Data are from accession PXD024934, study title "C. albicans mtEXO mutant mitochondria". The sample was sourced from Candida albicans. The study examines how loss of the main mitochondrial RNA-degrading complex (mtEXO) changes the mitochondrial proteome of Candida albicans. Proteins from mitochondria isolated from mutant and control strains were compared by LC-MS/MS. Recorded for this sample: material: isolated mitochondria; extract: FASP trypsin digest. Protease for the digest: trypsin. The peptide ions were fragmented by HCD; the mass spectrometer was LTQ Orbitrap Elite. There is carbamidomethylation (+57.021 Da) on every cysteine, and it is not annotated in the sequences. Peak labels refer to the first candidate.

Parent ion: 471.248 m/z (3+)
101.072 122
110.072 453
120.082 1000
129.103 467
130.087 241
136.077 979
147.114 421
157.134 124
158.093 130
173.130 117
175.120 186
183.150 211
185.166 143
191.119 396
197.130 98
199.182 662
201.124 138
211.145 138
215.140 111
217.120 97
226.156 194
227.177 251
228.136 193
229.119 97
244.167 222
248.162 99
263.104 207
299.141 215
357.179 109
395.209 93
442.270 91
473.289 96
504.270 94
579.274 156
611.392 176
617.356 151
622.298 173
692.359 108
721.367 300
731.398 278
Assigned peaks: F immonium = 120.082; y1-H2O = 129.103; H immonium = 110.072; y1 = 147.114; a2 = 191.119; y7 = 731.398; y1-NH3 = 130.087; y2 = 248.162
Possible sequences:
  AFDPIHPGDTLTK [90%]
Monoisotopic mass: 1410.7143 Da
Intensity explained: 35%
Backbone bonds with an ion: 3 of 12
Protein: L-lactate dehydrogenase (cytochrome) (CYB2, Q5AKX8)
Organism: Candida albicans
Measured neutral mass: 1410.722 Da
Order not fixed by the main ion series: A1-H6, P7-L11